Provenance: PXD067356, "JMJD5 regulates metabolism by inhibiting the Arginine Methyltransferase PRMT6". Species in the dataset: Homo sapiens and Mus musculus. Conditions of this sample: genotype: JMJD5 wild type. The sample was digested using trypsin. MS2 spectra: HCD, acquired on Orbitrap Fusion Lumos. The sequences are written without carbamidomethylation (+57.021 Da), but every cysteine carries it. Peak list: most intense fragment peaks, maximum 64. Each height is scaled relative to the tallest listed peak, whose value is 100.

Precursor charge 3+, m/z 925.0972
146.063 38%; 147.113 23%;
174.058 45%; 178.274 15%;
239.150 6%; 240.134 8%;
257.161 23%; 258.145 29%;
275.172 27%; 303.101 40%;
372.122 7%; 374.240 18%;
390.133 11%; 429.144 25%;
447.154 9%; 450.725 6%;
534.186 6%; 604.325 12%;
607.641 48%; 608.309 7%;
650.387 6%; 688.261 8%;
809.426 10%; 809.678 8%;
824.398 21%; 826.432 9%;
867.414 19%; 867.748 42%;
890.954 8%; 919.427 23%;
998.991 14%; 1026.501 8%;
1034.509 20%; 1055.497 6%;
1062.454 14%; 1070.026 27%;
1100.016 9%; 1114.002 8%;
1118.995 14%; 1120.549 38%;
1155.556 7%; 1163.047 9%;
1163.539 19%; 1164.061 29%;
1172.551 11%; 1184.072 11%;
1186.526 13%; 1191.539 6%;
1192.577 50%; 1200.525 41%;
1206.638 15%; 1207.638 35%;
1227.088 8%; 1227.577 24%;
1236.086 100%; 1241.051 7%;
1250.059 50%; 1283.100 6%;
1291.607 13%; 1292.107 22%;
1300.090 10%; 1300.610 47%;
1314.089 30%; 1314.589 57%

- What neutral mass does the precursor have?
  2772.270 Da, obtained as 3 × (m/z − 1.00728).

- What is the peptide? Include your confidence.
  1. [Acetyl]-MESGSTAASEEARSLRECELYVQK [0.99]

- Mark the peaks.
  1236.086 y22²⁺ | 1314.589 b23²⁺ M+1 | 1250.059 b22²⁺ | 1192.577 y21²⁺ | 1300.610 y23²⁺ | 174.058 b1 | 867.748 y23³⁺ M+1 | 1200.525 b21²⁺ | 303.101 b2 | 1120.549 y19²⁺ | 146.063 a1 | 1314.089 b23²⁺ | 1164.061 y20²⁺ | 258.145 y2-NH3 | 1070.026 y18²⁺ | 275.172 y2 | 429.144 b4-H2O | 1227.577 y22-NH3²⁺ | 919.427 parent-NH3³⁺ | 257.161 y2-H2O | 147.113 y1 | 1292.107 y23-NH3²⁺ | 824.398 y22³⁺ | 1034.509 y17²⁺ | 867.414 y23³⁺ | 374.240 y3 | 1118.995 b20²⁺ | 998.991 y16²⁺ | 1062.454 b19²⁺ | 1291.607 y23-H2O²⁺ | 390.133 b3 | 1184.072 y21-NH3²⁺ | 826.432 y13²⁺ | 447.154 b4 | 688.261 b7-H2O | 1227.088 y22-H2O²⁺ | 890.954 y14²⁺ | 1155.556 y20-NH3²⁺ | 372.122 b3-H2O | 1241.051 b22-H2O²⁺ | 534.186 b5 | 650.387 y5